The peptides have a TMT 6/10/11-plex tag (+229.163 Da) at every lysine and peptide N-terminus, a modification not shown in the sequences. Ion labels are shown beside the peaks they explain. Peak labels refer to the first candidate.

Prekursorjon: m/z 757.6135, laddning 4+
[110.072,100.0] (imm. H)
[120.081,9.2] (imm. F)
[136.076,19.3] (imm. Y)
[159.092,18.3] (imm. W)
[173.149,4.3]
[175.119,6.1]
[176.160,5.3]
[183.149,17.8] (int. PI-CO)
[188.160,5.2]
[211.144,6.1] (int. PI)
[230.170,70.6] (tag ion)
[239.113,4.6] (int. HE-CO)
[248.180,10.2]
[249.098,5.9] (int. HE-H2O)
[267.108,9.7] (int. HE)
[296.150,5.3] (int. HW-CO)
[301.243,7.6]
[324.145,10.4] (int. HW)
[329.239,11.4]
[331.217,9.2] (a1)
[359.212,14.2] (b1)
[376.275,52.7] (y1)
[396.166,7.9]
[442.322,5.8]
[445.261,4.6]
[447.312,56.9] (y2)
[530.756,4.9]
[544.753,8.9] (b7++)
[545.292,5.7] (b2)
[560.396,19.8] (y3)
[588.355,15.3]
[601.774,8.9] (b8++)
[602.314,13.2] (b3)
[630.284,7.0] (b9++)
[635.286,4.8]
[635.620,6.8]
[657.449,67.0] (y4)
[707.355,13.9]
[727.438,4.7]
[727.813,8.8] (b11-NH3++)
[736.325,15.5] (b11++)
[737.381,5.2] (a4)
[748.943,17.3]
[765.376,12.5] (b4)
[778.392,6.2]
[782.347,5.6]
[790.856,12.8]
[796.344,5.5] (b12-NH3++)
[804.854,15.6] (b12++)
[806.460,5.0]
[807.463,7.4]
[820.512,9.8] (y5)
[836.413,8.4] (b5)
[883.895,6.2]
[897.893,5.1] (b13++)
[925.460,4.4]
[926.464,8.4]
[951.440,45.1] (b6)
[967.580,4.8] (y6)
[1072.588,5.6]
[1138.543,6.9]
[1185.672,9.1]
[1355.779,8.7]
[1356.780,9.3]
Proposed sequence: EWGYADHNGPDHWHEFYPIAK (prob. 0.99)
PTMs: only the fixed ones | Precursor mass error: -8.5 ppm | Order taken from the database: P10-D11, H14-E15
Likely interfering peptide: TNFDAFPDK (2+, m/z 756.90): b2 445.261, y3 588.355, b4 707.355, b5 778.392, y5 806.460, b6 925.460

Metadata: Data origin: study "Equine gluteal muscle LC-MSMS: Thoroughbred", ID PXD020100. The biological material was derived from Equus caballus. Digestion was done with trypsin. The measurements were made on Q Exactive HF.